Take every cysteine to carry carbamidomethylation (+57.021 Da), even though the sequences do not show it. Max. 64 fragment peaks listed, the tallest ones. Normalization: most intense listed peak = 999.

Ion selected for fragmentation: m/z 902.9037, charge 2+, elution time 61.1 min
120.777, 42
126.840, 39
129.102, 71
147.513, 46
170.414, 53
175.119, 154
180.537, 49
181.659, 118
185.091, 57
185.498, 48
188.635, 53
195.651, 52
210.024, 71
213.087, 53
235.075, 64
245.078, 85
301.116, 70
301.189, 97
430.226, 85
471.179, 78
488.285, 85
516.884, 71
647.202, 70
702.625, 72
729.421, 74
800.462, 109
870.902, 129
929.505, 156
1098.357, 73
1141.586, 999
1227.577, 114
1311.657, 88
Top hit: ANDESM[+15.9949]PDEAQLELAR [probable, 90%]
PTMs: oxidation on M6; Calculated mass: 1803.7945 Da; Matched intensity: 64%; Bond coverage: 7 of 15; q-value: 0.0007
Labelled peaks:
120.777, 42 none
126.840, 39 none
129.102, 71 none
147.513, 46 none
170.414, 53 none
175.119, 154 y1
180.537, 49 none
181.659, 118 none
185.091, 57 internal PD-28
185.498, 48 none
188.635, 53 none
195.651, 52 none
210.024, 71 none
213.087, 53 internal PD
235.075, 64 internal SM[+15.9949]
245.078, 85 internal DE
301.116, 70 b3
301.189, 97 none
430.226, 85 none
471.179, 78 none
488.285, 85 y4
516.884, 71 none
647.202, 70 b6-17
702.625, 72 none
729.421, 74 y6
800.462, 109 y7
870.902, 129 precursor-64^2+
929.505, 156 y8
1098.357, 73 none
1141.586, 999 y10
1227.577, 114 none
1311.657, 88 y12-64

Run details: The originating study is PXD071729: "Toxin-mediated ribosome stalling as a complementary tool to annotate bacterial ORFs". Sample from Mycobacterium tuberculosis H37Rv. The digest was prepared with trypsin. Acquired on Orbitrap Eclipse.